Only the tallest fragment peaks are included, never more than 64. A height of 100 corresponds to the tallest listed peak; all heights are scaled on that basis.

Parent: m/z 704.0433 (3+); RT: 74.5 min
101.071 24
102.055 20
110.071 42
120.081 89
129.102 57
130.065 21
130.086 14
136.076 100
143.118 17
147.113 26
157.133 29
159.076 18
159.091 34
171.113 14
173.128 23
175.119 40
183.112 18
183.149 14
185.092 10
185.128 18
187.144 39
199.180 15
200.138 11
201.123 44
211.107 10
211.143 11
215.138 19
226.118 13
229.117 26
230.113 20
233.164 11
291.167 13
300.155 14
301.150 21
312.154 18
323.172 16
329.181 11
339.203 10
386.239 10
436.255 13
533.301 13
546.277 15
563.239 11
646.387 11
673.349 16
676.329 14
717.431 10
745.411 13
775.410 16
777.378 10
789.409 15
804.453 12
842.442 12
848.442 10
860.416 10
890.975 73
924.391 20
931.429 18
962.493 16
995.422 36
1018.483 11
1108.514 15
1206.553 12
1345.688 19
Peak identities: 147.113 y1 +K | 291.167 y3 +SG | 533.301 y4 +K[GG] | 646.387 y5 +I | 717.431 y6 +A | 804.453 y7 +S | 1345.688 y12 | 673.349 y12 2+ | 842.442 y15 2+ +PQI | 890.975 y16 2+ +P | 229.117 b2 +EV | 129.102 y1-H2O | 130.086 y1-NH3 | 211.107 b2-H2O | 312.154 b3-H2O | 102.055 a1 | 201.123 a2 | 323.172 int PPQ | 339.203 int PQI | 436.255 int PPQI | 101.071 Q immonium
Ranked matches:
- EVTPPQIPEDLSSAIK[GG]SGK: probable, 90%
PTMs: a diglycine remnant of ubiquitin on K16; Chemical formula: C91H152N24O33; Monoisotopic mass: 2109.0954 Da; Precursor error: +6.0 ppm; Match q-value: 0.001; Order not fixed by the main ion series: E1-V2, P5-I7, P8-S12, S17-G18

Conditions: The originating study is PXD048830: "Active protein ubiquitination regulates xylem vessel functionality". The biological material was derived from Arabidopsis thaliana. Recorded for this sample: material: seedling; treatment: dexamethasone (DEX); dose: 10 uM; time: 6 h; medium: Murashige and Skoog medium; extract: ubiquitin remnant (K-ε-GG) peptide immunoprecipitation. Enzyme: trypsin. Instrument: Q Exactive Plus; fragmentation: HCD.